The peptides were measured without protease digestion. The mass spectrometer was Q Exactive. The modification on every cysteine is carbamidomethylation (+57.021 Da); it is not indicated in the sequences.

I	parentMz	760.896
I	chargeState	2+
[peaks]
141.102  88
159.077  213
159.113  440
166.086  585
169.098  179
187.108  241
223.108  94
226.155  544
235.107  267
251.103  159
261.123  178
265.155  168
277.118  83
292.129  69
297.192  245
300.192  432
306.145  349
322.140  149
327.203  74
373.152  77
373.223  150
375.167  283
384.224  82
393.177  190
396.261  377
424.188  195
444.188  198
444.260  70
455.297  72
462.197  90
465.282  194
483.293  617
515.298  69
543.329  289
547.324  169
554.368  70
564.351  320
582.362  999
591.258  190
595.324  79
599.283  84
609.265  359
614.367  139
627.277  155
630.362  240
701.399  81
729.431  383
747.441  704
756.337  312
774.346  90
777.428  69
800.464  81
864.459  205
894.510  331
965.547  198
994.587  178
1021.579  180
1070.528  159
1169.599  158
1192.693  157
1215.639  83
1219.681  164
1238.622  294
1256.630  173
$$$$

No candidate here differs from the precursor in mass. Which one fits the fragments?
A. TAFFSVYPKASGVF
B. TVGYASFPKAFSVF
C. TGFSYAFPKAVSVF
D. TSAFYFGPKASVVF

Answer: C (TGFSYAFPKAVSVF).

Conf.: high, 99%
Fragment matches: {"159.08": "b2", "166.09": "y1", "265.16": "y2", "292.13": "GFS internal", "297.19": "PKA internal", "306.15": "b3", "322.14": "SYA internal", "373.22": "FPK internal", "375.17": "b4-H2O", "393.18": "b4", "396.26": "PKAV internal", "444.26": "AFPK internal", "483.29": "PKAVS internal", "582.36": "PKAVSV internal", "599.28": "a6", "609.27": "b6-H2O", "627.28": "b6", "729.43": "y7-H2O", "747.44": "y7", "756.34": "b7-H2O", "774.35": "b7", "894.51": "y8", "965.55": "y9", "1070.53": "b10", "1169.60": "b11", "1215.64": "y11", "1238.62": "b12-H2O", "1256.63": "b12"}